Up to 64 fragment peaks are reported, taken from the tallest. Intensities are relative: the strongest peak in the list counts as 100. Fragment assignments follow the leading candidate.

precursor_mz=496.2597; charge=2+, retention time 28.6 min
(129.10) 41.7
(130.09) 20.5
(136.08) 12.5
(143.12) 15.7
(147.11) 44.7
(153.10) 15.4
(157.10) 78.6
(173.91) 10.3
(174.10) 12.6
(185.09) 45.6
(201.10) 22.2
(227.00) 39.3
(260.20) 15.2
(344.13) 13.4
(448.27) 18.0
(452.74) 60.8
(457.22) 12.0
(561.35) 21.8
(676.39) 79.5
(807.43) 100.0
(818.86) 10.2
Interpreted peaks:
- 129.10: y1-H2O
- 130.09: y1-NH3
- 147.11: y1
- 157.10: a2
- 185.09: b2
- 260.20: y2
- 344.13: int(PMD)
- 448.27: y4
- 452.74: y8^2
- 561.35: y5
- 676.39: y6
- 807.43: y7
Possible identities:
1. SPMDLSTIK	near certain, 99%
Molecular formula: C42H74N10O15S; Monoisotopic mass: 990.5056 Da; Precursor mass error: -0.7 ppm; Bonds covered: 7 of 8; Species: Homo sapiens; Measured neutral mass: 990.505 Da

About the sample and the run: Species of origin: Homo sapiens. Conditions of this sample: treatment: bait: KAT6A-P300 fusion. Digestion protease: trypsin. Fragmentation: HCD; instrument: Orbitrap Exploris 480.